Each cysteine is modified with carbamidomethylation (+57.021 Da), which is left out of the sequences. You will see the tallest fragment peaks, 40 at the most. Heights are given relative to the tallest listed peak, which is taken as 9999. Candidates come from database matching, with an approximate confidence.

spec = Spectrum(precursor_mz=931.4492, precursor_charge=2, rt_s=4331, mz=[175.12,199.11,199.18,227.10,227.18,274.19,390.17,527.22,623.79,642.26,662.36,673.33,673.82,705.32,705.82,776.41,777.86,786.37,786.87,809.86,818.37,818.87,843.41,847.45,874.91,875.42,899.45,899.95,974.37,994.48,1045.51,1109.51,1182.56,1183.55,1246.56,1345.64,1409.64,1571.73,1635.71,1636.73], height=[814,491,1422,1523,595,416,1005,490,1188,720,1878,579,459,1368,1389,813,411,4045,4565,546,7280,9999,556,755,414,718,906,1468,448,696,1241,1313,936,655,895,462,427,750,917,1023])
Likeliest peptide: LLPEYHDM(ox)ANPYQVR - very high
Modified residues: oxidation on M8; Theoretical neutral mass: 1860.8829 Da; Error: +0.5 ppm; Bond coverage: 11 of 14; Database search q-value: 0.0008; From protein: Vitellogenin (RvY_01318-1, A0A1D1UN12); Order taken from the database: P3-E4, P11-Q13
Fragment matches: {"y1": 175.12, "a2": 199.18, "b2": 227.18, "y2": 274.19, "int PEY": 390.17, "int PEYH": 527.22, "y10 2+": 623.79, "int PEYHD": 642.26, "y5": 662.36, "y11 2+": 705.32, "y11 2+ M+1": 705.82, "y6": 776.41, "y13-CH4SO 2+": 786.37, "y13-CH4SO 2+ M+1": 786.87, "y13-NH3 2+": 809.86, "y13 2+": 818.37, "y13 2+ M+1": 818.87, "y7": 847.45, "y14 2+": 874.91, "y14 2+ M+1": 875.42, "parent-CH4SO 2+": 899.45, "parent-CH4SO 2+ M+1": 899.95, "y8": 994.48, "y9-CH4SO": 1045.51, "y9": 1109.51, "y10-CH4SO": 1182.56, "y10": 1246.56, "y11": 1409.64, "y13-CH4SO": 1571.73, "y13": 1635.71}

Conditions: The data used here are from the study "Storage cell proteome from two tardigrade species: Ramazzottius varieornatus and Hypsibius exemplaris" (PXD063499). The study covers Ramazzottius varieornatus and Hypsibius exemplaris. Recorded for this sample: material: storage cells; treatment: starved 48 h. The proteins underwent trypsin digestion. Instrument and fragmentation method: Orbitrap Exploris 480, HCD.